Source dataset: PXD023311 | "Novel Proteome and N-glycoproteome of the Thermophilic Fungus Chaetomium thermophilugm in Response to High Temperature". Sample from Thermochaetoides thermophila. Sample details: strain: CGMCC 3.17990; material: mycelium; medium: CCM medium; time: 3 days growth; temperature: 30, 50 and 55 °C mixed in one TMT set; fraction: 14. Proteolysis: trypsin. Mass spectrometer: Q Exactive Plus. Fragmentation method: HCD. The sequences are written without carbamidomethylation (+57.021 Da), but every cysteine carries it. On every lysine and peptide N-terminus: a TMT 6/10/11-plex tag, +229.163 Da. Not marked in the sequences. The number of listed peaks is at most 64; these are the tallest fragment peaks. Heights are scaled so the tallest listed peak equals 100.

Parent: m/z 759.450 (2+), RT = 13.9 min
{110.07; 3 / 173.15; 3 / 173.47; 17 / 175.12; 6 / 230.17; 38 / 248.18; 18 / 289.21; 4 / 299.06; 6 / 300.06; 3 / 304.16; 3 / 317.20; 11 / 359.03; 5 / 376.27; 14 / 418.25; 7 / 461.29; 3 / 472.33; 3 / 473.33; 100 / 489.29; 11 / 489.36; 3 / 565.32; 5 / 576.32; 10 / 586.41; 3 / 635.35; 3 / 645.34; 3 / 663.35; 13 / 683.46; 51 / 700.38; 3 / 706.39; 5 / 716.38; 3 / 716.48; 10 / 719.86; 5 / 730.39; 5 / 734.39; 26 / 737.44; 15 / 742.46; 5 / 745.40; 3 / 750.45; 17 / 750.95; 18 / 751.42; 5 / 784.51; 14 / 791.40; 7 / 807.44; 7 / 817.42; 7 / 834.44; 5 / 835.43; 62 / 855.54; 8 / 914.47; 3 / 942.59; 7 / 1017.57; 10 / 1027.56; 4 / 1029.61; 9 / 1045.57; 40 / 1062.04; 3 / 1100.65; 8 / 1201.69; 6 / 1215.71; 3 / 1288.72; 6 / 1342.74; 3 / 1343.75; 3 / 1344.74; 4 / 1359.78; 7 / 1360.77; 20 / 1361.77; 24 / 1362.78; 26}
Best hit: STASSATPLPK - high, 99%
Modifications: only the fixed ones | Chemical formula: C61[13C]8H118N14[15N]2O21 | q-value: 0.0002 | From protein: AAA+ ATPase domain-containing protein (CTHT_0069740, G0SHE5) | Residues: 863-873 | Protein's organism: Chaetomium thermophilum | Observed mass: 1516.885 Da | Order not shown by the fragments: none
Ions assigned:
{110.07; 3 "unknown" / 173.15; 3 "unknown" / 173.47; 17 "unknown" / 175.12; 6 "unknown" / 230.17; 38 "cleaved tag" / 248.18; 18 "unknown" / 289.21; 4 "a1" / 299.06; 6 "unknown" / 300.06; 3 "unknown" / 304.16; 3 "unknown" / 317.20; 11 "b1" / 359.03; 5 "unknown" / 376.27; 14 "y1" / 418.25; 7 "b2" / 461.29; 3 "a3" / 472.33; 3 "unknown" / 473.33; 100 "y2" / 489.29; 11 "b3" / 489.36; 3 "unknown" / 565.32; 5 "unknown" / 576.32; 10 "b4" / 586.41; 3 "y3" / 635.35; 3 "a5" / 645.34; 3 "b5-H2O" / 663.35; 13 "b5" / 683.46; 51 "y4" / 700.38; 3 "unknown" / 706.39; 5 "a6" / 716.38; 3 "b6-H2O" / 716.48; 10 "unknown" / 719.86; 5 "unknown" / 730.39; 5 "unknown" / 734.39; 26 "b6" / 737.44; 15 "unknown" / 742.46; 5 "unknown" / 745.40; 3 "unknown" / 750.45; 17 "parent-H2O 2+" / 750.95; 18 "parent-H2O 2+ iso1" / 751.42; 5 "unknown" / 784.51; 14 "y5" / 791.40; 7 "unknown" / 807.44; 7 "a7" / 817.42; 7 "b7-H2O" / 834.44; 5 "unknown" / 835.43; 62 "b7" / 855.54; 8 "y6" / 914.47; 3 "b8-H2O" / 942.59; 7 "y7" / 1017.57; 10 "a9" / 1027.56; 4 "b9-H2O" / 1029.61; 9 "y8" / 1045.57; 40 "b9" / 1062.04; 3 "unknown" / 1100.65; 8 "y9" / 1201.69; 6 "y10" / 1215.71; 3 "unknown" / 1288.72; 6 "unknown" / 1342.74; 3 "unknown" / 1343.75; 3 "unknown" / 1344.74; 4 "unknown" / 1359.78; 7 "unknown" / 1360.77; 20 "unknown" / 1361.77; 24 "unknown" / 1362.78; 26 "unknown"}